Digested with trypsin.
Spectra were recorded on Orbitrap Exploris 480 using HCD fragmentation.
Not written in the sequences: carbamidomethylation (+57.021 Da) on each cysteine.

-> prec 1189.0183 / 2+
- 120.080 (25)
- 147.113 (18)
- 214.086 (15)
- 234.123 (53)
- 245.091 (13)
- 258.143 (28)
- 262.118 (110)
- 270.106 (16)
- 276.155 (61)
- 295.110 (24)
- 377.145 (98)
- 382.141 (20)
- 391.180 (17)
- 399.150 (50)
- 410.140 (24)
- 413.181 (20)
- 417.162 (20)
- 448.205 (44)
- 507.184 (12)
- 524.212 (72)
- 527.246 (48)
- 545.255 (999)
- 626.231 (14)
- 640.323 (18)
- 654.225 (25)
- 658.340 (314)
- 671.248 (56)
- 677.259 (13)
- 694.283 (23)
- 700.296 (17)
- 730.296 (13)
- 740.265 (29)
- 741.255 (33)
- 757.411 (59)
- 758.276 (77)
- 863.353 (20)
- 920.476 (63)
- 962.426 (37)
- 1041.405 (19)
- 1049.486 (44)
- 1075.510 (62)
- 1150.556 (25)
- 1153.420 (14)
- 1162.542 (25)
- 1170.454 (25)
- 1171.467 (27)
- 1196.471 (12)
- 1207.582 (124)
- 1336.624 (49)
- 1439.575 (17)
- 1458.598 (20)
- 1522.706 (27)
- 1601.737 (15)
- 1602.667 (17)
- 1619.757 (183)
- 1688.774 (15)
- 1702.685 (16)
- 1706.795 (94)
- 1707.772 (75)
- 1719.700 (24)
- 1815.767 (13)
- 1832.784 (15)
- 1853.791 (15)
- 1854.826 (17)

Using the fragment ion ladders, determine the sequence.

The neutral mass is 2376.022 Da for the 2+ precursor at m/z 1189.0183.

Stepping through the y ions from the C-terminus, beginning from water plus a proton (19.018):
y1 147.113: +128.095 = K
y2 276.155: +129.042 = E
y3 391.180: +115.025 = D
y4 448.205: +57.025 = G
y5 545.255: +97.050 = P
y6 658.340: +113.085 = L/I
y7 757.411: +99.071 = V
y8 920.476: +163.065 = Y
y10 1150.556: +230.080 = maybe E + T; order not shown
y11 1207.582: +57.026 = G
y12 1336.624: +129.042 = E
y13 1522.706: +186.082 = W
y14 1619.757: +97.051 = P
y15 1706.795: +87.038 = S
From the final y ion to the whole peptide (MH+): 670.23 = a gap, left open

b ions: N-terminus first, starting mass one proton (1.007):
b2 262.118: +261.111 = maybe F + N; order not shown
b3 377.145: +115.027 = D
b4 524.212: +147.067 = F
b5 671.248: +147.036 = M(+15.99)
b6 758.276: +87.028 = S
b8 1041.405: +283.129 = maybe P + W; order not shown
b9 1170.454: +129.049 = E
b? 1719.700: +549.246 = a gap, left open
b? 1832.784: +113.084 = L/I

Together the steps give [261.111]DFM[Oxidation]SPWEG[230.080]YVLPGDEK, with each open stretch written as its mass. L = Leu or Ile.

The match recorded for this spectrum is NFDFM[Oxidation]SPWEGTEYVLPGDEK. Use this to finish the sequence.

- NF: calculated 261.111, observed 261.111
- TE: calculated 230.090, observed 230.080
Peptide mass: 2376.026 Da (calculated).

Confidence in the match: 99%
Peaks accounted for: imm F = 120.080 | y1 = 147.113 | a2 = 234.123 | b2-NH3 = 245.091 | y2-H2O = 258.143 | b2 = 262.118 | int(PGD) = 270.106 | y2 = 276.155 | int(FM[Oxidation]) = 295.110 | b3 = 377.145 | int(FM[Oxidation]S) = 382.141 | y3 = 391.180 | int(PGDE) = 399.150 | int(DFM[Oxidation]) = 410.140 | int(PWE) = 413.181 | int(EGTE) = 417.162 | y4 = 448.205 | b4-NH3 = 507.184 | b4 = 524.212 | y5-H2O = 527.246 | y5 = 545.255 | y6-H2O = 640.323 | b5-NH3 = 654.225 | y6 = 658.340 | b5 = 671.248 | b6-CH4SO = 694.283 | int(PWEGTE) = 700.296 | b6-H2O = 740.265 | b6-NH3 = 741.255 | y7 = 757.411 | b6 = 758.276 | y8 = 920.476 | b8 = 1041.405 | y10 = 1150.556 | b9-NH3 = 1153.420 | b9 = 1170.454 | b9 M+1 = 1171.467 | y11 = 1207.582 | y12 = 1336.624 | y13 = 1522.706 | y14-H2O = 1601.737 | y14 = 1619.757 | y15-H2O = 1688.774 | b14-NH3 = 1702.685 | y15 = 1706.795 | b14 = 1719.700 | b15-NH3 = 1815.767 | b15 = 1832.784